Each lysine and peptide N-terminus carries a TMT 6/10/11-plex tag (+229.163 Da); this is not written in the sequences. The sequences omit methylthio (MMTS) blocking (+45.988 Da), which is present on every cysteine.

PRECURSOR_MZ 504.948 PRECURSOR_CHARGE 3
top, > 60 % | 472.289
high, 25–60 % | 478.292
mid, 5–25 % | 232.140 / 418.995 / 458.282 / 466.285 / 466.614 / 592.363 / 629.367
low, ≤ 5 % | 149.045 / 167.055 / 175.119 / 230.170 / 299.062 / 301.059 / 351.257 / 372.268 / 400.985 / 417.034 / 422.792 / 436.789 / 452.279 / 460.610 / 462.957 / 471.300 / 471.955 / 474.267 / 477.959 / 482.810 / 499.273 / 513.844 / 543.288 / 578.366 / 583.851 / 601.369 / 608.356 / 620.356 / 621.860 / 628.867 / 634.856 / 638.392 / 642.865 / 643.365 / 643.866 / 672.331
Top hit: KRES[Phospho]IEGR - 99%
PTMs: phosphorylation on S4
Chemical formula: C55[13C]8H112N17[15N]2O21P
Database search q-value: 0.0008
Protein: Lysine-specific demethylase 3B (Kdm3b, Q6ZPY7)
Position in protein: 276-283
Species: Mus musculus
Observed mass: 1511.822 Da
Order taken from the database: K1-R2, I5-E6
Peak identities: [(472.289, "parent-H3PO4³⁺"), (232.140, "y2"), (592.363, "b6-H3PO4²⁺"), (471.300, "b4-H3PO4²⁺"), (499.273, "parent-NH3³⁺"), (474.267, "y4"), (230.170, "cleaved tag"), (543.288, "y5-H3PO4"), (436.789, "b3²⁺"), (372.268, "b2²⁺"), (175.119, "y1"), (672.331, "y6-H3PO4")]

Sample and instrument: The sample under study is from Mus musculus. The sample: strain: C57BL/6J; material: quadriceps muscle; extract: TiO2 phosphopeptide enrichment (acetyl-lysine flow-through); sex: female; mixed groups: young, aged, aged + Corylin, pooled reference. Enzymatic digestion was performed using trypsin. Acquired on Orbitrap Fusion Lumos.